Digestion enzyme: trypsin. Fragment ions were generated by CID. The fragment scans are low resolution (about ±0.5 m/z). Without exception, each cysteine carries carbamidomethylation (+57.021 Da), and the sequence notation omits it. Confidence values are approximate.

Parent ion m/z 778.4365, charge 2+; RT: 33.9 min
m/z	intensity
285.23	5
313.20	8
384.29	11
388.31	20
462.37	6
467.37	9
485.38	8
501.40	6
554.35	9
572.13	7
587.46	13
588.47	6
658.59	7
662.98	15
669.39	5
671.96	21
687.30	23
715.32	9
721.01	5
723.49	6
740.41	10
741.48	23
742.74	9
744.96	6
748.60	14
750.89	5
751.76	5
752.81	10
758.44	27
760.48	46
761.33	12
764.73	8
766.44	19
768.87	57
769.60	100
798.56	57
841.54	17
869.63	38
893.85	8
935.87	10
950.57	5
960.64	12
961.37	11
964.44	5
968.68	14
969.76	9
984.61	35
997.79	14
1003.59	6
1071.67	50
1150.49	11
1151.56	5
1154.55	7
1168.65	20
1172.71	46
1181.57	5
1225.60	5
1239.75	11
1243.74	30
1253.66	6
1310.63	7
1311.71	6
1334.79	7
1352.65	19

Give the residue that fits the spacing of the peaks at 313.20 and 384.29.
A difference of 71.09 is observed; it matches alanine (A), residue mass 71.04.

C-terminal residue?
Lysine, symbol K.

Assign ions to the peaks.
a3 (285.23), b3 (313.20), b4 (384.29), y4 (388.31), b5-18 (467.37), b5 (485.38), y5 (501.40), b6-18 (554.35), y14-18^2+ (662.98), b7-18 (669.39), y14^2+ (671.96), b7 (687.30), b8-18 (740.41), b8-17 (741.48), b8 (758.44), parent-18^2+ (769.60), y8 (798.56), y9 (869.63), b10-18 (950.57), b10 (968.68), b10 isotope (969.76), y10 (984.61), y11 (1071.67), b12 (1168.65), y12 (1172.71), b13 (1239.75), y13 (1243.74), b14-18 (1334.79), b14 (1352.65)

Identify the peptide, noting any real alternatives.
VNVATSDAPLSIALGK
ID confidence: firm

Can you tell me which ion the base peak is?
The signal at m/z 769.60 corresponds to parent-18^2+, namely the whole peptide after loss of water.

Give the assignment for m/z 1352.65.
m/z 1352.65 is b14: the first 14 residues (VNVATSDAPLSIAL), charge 1+.

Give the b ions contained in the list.
b3, b4, b5, b7, b8, b10, b12, b13 and b14.

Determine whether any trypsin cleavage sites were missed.
There are none.